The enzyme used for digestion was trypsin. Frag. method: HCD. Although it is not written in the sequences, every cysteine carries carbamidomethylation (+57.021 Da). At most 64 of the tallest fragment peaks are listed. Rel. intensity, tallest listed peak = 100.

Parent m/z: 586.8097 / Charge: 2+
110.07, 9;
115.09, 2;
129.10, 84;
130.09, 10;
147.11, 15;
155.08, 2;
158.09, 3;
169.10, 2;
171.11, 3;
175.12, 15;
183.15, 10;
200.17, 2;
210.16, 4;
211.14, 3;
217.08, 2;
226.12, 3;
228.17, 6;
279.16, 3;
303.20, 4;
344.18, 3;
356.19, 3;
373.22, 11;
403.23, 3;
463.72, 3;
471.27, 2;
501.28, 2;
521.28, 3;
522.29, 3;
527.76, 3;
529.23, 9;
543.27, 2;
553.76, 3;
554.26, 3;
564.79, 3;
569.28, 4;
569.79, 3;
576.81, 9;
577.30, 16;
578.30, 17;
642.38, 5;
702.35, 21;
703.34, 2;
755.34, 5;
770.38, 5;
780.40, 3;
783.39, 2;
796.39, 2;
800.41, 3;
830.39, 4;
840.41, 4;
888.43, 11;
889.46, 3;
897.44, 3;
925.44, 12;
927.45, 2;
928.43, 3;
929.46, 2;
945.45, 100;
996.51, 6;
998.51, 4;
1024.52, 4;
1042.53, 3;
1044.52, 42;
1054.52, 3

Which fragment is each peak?
y_1 at 175.12, y_3 at 373.22, y_4 at 501.28, y_6 at 702.35, y_7 at 888.43, y_8 at 945.45, y_9 at 1044.52, b_2 at 228.17, b_4 at 471.27, b_7 at 800.41, b_9 at 998.51, y_1-NH3 at 158.09, y_3-NH3 at 356.19, y_8-H2O at 927.45, y_8-NH3 at 928.43, b_2-H2O at 210.16, b_2-NH3 at 211.14, a_2 at 200.17, prec-NH3 2+ at 578.30, internal-QP at 226.12

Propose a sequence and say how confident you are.
KVGWNSQPTR
How sure: 99%

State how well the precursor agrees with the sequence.
The error is -4.2 ppm relative to the theoretical m/z of 586.8122.